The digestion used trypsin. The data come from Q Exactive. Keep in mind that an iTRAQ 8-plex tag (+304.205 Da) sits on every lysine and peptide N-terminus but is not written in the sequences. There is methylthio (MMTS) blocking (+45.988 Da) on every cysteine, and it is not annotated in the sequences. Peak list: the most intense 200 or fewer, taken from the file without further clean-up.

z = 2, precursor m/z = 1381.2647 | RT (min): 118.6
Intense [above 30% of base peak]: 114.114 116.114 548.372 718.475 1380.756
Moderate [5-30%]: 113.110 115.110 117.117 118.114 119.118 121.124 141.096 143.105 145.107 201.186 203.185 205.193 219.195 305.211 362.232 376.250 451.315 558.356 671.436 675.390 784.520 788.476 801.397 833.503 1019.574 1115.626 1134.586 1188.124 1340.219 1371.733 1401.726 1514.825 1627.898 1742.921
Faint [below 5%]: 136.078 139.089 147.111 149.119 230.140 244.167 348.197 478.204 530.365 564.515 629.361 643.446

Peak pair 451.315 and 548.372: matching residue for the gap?
The spacing of 97.057 matches proline (P), whose residue mass is 97.053.

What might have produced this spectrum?
GPVLLSDESQALLN[+0.9840]GEN[+0.9840]GLPK
Certainty: 98%

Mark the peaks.
548.372 y2 | 116.114 reporter ion | 718.475 y4 | 114.114 reporter ion | 1019.574 y7 | 117.117 reporter ion | 1134.586 y8 | 119.118 reporter ion | 115.110 reporter ion | 1627.898 b13 | 671.436 b4 | 451.315 y1 | 1742.921 b14 | 1514.825 b12 | 784.520 b5 | 362.232 b1 | 1401.726 b11 | 113.110 reporter ion | 558.356 b3 | 118.114 reporter ion | 305.211 cleaved tag | 833.503 y5 | 1115.626 b8 | 530.365 a3 | 643.446 y3-H2O